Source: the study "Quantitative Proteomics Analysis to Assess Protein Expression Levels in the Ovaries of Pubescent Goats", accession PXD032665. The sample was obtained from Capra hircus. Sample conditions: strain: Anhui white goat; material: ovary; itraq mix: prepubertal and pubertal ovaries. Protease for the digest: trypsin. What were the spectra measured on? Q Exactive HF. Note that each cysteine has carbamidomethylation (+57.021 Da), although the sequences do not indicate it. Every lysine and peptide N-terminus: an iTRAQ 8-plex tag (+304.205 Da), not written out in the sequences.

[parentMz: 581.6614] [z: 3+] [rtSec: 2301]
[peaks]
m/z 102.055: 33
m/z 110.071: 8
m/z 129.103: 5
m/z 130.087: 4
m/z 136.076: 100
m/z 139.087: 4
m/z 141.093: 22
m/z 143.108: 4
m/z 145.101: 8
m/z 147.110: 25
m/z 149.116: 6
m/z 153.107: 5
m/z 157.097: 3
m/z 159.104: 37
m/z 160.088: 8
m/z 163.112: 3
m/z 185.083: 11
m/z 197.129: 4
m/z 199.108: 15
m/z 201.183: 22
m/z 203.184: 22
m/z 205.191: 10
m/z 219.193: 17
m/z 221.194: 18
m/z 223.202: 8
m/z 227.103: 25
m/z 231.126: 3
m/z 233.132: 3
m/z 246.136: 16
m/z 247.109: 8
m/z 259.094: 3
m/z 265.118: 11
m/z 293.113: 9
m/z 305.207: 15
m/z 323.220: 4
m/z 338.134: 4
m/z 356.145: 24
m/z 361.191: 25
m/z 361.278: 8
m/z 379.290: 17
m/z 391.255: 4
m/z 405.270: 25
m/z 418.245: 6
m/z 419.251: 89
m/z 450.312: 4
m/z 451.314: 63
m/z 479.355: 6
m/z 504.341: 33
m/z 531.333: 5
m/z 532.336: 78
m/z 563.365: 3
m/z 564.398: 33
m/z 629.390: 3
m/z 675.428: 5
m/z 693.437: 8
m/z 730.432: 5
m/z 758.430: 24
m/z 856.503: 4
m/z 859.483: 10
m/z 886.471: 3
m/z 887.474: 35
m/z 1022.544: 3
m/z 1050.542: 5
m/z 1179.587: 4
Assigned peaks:
  451.31 y1 +K
  564.40 y2 +L
  693.44 y3 +E
  856.50 y4 +Y
  419.25 b1 +N
  532.34 b2 +L
  629.39 b3 +P
  758.43 b4 +E
  887.47 b5 +E
  1050.54 b6 +Y
  1179.59 b7 +E
  675.43 y3-H2O
  391.26 a1
  504.34 a2
  730.43 a4
  859.48 a5
  1022.54 a6
  199.11 internal PE-CO
  227.10 internal PE
  265.12 internal EY-CO
  293.11 internal EY
  338.13 internal PEE-H2O
  356.15 internal PEE
  102.06 immonium E
  136.08 immonium Y
Leading candidate: NLPEEYELK
How sure: 0.99
Modifications: only the fixed ones | Monoisotopic mass: 1741.9712 Da | Precursor mass error: -5.0 ppm | Intensity explained: 61% | Backbone bonds with an ion: 8 of 8 | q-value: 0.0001 | Residues the ladder does not order: none